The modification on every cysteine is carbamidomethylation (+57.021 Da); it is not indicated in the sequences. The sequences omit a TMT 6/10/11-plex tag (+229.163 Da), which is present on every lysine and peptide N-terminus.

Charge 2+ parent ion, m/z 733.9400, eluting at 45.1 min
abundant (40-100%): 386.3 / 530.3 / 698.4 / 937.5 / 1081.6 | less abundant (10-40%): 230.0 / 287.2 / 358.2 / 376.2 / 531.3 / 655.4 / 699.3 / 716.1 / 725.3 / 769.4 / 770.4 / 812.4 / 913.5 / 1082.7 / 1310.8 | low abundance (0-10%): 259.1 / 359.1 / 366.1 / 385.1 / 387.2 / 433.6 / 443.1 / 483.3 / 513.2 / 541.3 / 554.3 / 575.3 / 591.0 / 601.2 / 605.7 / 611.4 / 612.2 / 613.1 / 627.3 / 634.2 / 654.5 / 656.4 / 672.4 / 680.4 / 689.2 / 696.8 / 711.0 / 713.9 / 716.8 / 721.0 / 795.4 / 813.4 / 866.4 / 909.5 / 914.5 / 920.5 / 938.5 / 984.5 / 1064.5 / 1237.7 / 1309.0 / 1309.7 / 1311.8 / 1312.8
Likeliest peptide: GVPATNPAPGK 99%
Modifications: only the fixed ones; Monoisotopic mass: 1465.8659 Da; Intensity explained: 79%; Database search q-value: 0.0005; Neutral mass: 1465.865 Da
What each peak is: y1 at 376.2, y3 at 530.3, y4 at 601.2, y5 at 698.4, y6 at 812.4, y7 at 913.5, y8 at 984.5, y9 at 1081.6, y9++ at 541.3, y10++ at 591.0, b1 at 287.2, b2 at 386.3, b3 at 483.3, b4 at 554.3, b5 at 655.4, b6 at 769.4, b7 at 866.4, b8 at 937.5, y3-NH3 at 513.2, y5-H2O at 680.4, y6-NH3 at 795.4, y9-NH3 at 1064.5, b8-NH3 at 920.5, a2 at 358.2, a5 at 627.3, a8 at 909.5, b2 isotope at 387.2, y3 isotope at 531.3, b5 isotope at 656.4, y5 isotope at 699.3, b6 isotope at 770.4, y6 isotope at 813.4, y7 isotope at 914.5, b8 isotope at 938.5, y9 isotope at 1082.7

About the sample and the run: The origin of the sample is Homo sapiens. Live SH-SY5Y cells treated with probe (5 µM) ± competitor (25 µM) 30 min; lysis, CuAAC click to biotin-azide, MeOH/CHCl3 precipitation, reduction/alkylation, streptavidin enrichment, on-bead trypsin digestion, TMT labelling, fractionation; Orbitrap Fusion Lumos. The sample: strain: SH-SY5Y; material: cell lysate; extract: streptavidin enrichment of probe-labelled proteins. The protease here was trypsin. Fragment spectra were generated by CID and measured on Orbitrap Fusion Lumos. Fragments were measured at unit resolution, so match them within 0.5 m/z.